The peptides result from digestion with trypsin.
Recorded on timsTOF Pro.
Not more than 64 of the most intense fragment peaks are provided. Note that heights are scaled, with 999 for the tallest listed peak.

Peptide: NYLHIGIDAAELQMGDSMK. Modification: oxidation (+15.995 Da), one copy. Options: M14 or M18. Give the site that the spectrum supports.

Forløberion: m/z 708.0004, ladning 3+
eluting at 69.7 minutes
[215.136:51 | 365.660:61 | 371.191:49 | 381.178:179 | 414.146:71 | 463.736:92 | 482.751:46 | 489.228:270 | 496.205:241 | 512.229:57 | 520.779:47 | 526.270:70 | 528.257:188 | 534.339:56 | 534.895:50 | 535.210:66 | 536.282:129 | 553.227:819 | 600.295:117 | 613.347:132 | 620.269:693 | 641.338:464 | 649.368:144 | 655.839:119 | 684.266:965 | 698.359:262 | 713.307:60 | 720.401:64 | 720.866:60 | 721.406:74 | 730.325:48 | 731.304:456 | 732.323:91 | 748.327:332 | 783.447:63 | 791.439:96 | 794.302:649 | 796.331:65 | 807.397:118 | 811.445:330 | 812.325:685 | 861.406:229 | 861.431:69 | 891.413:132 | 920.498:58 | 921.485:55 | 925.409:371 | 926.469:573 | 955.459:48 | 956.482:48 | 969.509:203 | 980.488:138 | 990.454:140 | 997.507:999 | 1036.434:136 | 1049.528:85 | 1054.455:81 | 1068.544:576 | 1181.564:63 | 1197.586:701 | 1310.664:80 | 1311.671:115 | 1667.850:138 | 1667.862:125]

The site is M18: NYLHIGIDAAELQMGDSM(ox)K. y3 at 381.178, y4 at 496.205 and y5 at 553.227: consistent with M18, not with M14.

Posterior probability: 99%
Peak identities: internal ELQ at 371.191, y3 at 381.178, b8²⁺ at 463.736, y5-CH4SO at 489.228, y4 at 496.205, b4 at 528.257, y5 at 553.227, a5 at 613.347, y6-CH4SO at 620.269, b5 at 641.338, b12²⁺ at 655.839, y6 at 684.266, b6 at 698.359, y14-H2O²⁺ at 732.323, y7-CH4SO at 748.327, a7 at 783.447, b7 at 811.445, y7 at 812.325, y8-CH4SO at 861.406, y8 at 925.409, b8 at 926.469, a9 at 969.509, b9-NH3 at 980.488, y9-CH4SO at 990.454, b9 at 997.507, y9-H2O at 1036.434, y9 at 1054.455, b10 at 1068.544, b11 at 1197.586, b12 at 1310.664, b12 13C at 1311.671